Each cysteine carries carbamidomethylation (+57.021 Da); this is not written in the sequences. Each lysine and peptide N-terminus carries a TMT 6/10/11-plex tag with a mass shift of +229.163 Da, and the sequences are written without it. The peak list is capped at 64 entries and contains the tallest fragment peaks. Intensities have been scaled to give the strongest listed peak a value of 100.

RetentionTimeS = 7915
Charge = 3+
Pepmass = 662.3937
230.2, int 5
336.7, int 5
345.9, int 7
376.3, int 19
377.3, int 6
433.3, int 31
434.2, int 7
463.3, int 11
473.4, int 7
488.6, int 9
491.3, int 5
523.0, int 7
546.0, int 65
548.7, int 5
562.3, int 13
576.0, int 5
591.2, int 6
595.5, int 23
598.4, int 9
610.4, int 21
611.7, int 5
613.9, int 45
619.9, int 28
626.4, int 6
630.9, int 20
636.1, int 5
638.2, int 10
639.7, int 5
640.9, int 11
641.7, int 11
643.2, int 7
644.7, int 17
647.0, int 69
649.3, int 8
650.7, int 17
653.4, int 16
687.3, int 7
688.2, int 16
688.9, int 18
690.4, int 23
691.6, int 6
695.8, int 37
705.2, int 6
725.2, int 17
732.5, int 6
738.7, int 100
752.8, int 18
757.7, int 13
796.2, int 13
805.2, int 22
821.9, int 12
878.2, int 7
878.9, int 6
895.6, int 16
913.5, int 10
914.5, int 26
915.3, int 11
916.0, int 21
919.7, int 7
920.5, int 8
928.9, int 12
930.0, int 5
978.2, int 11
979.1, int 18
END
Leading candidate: FKLQDVADSFK 0.99
Monoisotopic mass: 1984.1602 Da; Error: -0.5 ppm; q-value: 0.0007
Ion assignments: 546.0 b5^2; 595.5 b6^2; 805.2 y10^2; 610.4 y3; 630.9 b7^2; 376.3 y1; 725.2 y4; 895.6 y6; 488.6 b4^2; 626.4 y9^2

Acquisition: The specimen is from Homo sapiens. Sample conditions: run type: fraction series; material: hiPSC-derived pancreatic endocrine cells and adult pancreatic islets (mixed in TMT pool); extract: basic pH reversed-phase peptide fraction. Peptides were produced with trypsin as the protease. These are CID spectra acquired on Orbitrap Fusion. Fragment tolerance: 0.5 m/z.